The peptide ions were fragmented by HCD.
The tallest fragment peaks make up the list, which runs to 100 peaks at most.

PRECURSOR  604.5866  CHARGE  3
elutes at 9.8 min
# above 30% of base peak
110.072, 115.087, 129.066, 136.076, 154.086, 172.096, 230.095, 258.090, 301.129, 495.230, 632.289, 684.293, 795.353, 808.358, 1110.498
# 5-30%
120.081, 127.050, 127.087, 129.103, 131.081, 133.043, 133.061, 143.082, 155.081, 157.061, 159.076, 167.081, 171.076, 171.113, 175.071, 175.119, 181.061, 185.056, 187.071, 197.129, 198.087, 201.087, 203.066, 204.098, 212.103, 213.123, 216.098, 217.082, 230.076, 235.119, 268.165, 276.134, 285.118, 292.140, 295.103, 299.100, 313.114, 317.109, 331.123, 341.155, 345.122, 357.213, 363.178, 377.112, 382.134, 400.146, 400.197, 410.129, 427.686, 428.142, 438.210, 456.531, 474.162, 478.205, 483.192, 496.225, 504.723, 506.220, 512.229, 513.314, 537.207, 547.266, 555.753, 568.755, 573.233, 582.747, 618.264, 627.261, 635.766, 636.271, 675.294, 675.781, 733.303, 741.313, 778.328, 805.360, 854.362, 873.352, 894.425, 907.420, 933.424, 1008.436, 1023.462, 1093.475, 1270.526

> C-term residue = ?
N (asparagine).

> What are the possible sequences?
* GASDNPC[+57.0215]SEVYHGPHAN (99%)

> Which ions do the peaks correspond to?
y12^2+ 684.293
b2 129.066
y5 495.230
imm(H) 110.072
internal PC[+57.0215] 258.090
internal YH 301.129
y10 1110.498
y6 632.289
y7 795.353
internal PC[+57.0215]-CO 230.095
imm(Y) 136.076
internal VYH 400.197
internal SD 203.066
b4-H2O 313.114
y12-NH3^2+ 675.781
b3 216.098
y8 894.425
y11^2+ isotope 636.271
y11^2+ 635.766
y1 133.061
y3 341.155
y4 438.210
y11 1270.526
internal PC[+57.0215]SE 474.162
internal GP 155.081
y2-NH3 187.071
b3-H2O 198.087
internal GPHA 363.178
internal SDN 317.109
y2 204.098
y10^2+ 555.753
internal PC[+57.0215]SEV 573.233
internal HGP 292.140
y9 1023.462
internal SD-CO 175.071
internal DN 230.076
y12-H2O^2+ 675.294
internal PC[+57.0215]S 345.122
internal SD-H2O 185.056
b4 331.123
y10-NH3 1093.475
internal PH 235.119
imm(C(cam)) 133.043
y5-NH3 478.205
internal SDN-H2O 299.100
internal AS 159.076
internal SE 217.082
internal AS-CO 131.081
y13^2+ 741.313
internal C[+57.0215]SE 377.112
internal NP 212.103
internal GP-CO 127.087
y7-NH3 778.328
b5-NH3 428.142

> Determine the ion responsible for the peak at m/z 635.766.
The identity of the m/z 635.766 peak is y11^2+: the last 11 residues (CSEVYHGPHAN), charge 2+.

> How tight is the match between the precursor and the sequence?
+2.8 ppm, based on a calculated m/z of 604.5849.